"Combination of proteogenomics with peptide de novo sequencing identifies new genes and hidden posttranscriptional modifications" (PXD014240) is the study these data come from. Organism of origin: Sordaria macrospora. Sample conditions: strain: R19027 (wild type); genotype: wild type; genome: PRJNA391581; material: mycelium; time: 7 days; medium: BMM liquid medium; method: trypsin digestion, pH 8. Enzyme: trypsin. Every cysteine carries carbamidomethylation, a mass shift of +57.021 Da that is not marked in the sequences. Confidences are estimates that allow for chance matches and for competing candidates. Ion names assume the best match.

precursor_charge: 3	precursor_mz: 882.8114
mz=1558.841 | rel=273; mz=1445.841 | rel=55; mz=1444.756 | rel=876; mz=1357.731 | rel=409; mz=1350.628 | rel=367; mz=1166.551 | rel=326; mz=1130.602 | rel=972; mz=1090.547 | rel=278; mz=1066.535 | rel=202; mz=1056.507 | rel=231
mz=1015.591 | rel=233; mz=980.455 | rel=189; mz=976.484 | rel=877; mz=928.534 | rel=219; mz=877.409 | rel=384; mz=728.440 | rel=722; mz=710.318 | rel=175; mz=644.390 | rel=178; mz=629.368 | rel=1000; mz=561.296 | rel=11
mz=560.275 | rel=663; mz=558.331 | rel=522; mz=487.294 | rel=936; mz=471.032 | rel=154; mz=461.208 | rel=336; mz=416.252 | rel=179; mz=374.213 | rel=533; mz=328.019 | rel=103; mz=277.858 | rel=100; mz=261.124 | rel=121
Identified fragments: 374.213 y3; 487.294 y4; 558.331 y5; 629.368 y6; 728.440 y7; 928.534 y9; 1015.591 y10; 1130.602 y11; 1357.731 y14; 1444.756 y15; 261.124 b2; 461.208 b4; 560.275 b5; 877.409 b8; 976.484 b9
Sequence: LM(+15.99)AEVPYGVLLSGGLDSSLVAAIAQR
Confidence: near certain
Mods: oxidation on M2
Chemical formula: C117H196N30O37S
Theoretical neutral mass: 2645.4098 Da
Mass error: +1.0 ppm
Intensity explained: 76%
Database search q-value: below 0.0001
From protein: asparagine synthase (glutamine-hydrolyzing) (SMACR_05583, A0A8S8ZE15)
Protein positions: 225-250
Organism: Sordaria macrospora
Order taken from the database: L1-M2, A3-E4, P6-G8, G13-L15, S18-L19, A24-R26